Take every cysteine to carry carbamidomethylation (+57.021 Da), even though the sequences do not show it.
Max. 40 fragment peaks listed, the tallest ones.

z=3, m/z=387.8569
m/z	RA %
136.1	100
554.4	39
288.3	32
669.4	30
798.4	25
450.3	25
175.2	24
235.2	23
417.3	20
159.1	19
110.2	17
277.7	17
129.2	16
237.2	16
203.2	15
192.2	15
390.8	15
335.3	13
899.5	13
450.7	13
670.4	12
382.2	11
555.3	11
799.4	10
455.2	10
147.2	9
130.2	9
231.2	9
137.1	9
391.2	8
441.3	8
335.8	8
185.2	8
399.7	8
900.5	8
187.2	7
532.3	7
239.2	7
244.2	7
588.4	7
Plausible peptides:
* VYTEDHEIR 99%
Formula: C50H76N14O18
Monoisotopic mass: 1160.5462 Da
Share of listed intensity explained: 70%
Bond coverage: 7 of 8
From protein: Uncharacterized protein (Nmar_1462, A9A3U6)
Peak annotations: 175.2 y1 +R, 288.3 y2 +I, 417.3 y3 +E, 554.4 y4 +H, 277.7 y4++, 669.4 y5 +D, 335.3 y5++, 798.4 y6 +E, 399.7 y6++, 899.5 y7 +T, 450.3 y7++, 390.8 y6-H2O++, 441.3 y7-H2O++, 235.2 a2, 382.2 parent-H2O+++, 110.2 Imm-H, 136.1 Imm-Y, 555.3 y4 M+1, 670.4 y5 M+1, 799.4 y6 M+1, 900.5 y7 M+1

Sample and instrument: The sample under study is from Nitrosopumilus maritimus SCM1. Cleavage enzyme: trypsin. Tandem mass spectra were obtained on Orbitrap Fusion. Fragment masses are of low resolution, good to about 0.5 m/z.